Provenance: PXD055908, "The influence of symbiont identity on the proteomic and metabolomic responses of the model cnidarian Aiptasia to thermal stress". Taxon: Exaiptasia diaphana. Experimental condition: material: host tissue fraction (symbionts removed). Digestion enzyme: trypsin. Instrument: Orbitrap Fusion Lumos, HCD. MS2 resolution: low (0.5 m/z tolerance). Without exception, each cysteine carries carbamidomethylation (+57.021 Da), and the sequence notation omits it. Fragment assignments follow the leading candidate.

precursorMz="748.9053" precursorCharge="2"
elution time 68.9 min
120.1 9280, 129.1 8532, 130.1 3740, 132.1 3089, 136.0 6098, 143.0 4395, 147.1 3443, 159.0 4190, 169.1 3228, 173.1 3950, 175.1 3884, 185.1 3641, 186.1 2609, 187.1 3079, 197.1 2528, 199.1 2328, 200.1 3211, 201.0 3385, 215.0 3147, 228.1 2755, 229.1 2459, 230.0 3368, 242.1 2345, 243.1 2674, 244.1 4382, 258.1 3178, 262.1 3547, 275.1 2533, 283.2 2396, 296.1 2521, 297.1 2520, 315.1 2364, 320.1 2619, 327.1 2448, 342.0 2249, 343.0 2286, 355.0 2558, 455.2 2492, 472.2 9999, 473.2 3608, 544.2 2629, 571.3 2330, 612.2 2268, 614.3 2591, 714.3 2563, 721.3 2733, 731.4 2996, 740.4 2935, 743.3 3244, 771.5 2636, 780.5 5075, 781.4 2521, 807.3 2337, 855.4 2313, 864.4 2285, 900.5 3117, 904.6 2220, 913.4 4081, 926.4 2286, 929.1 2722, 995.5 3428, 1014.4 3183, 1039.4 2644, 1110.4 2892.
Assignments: y1 +K 147.1, y2 +D 262.1, y4 +PL 472.2, y5 +V 571.3, y7 +TA 743.3, y9 +GI 913.4, y10 +T 1014.4, b2 +TA 173.1, b3 +F 320.1, b8 855.4, b9 +A 926.4, y1-H2O 129.1, y4-NH3 or a4 455.2, imm. F 120.1, imm. Y 136.0, y4 iso1 473.2
Plausible peptides:
* TAFYTGITAVPLDK 0.99
Theoretical neutral mass: 1495.7922 Da
Mass error: +2.5 ppm
Intensity explained: 34%
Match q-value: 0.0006
From protein: Transglutaminase C-terminal domain-containing protein (A0A913YVA0)
Location: 30-43
Observed mass: 1495.796 Da
Order taken from the database: T1-A2, G6-I7, P11-L12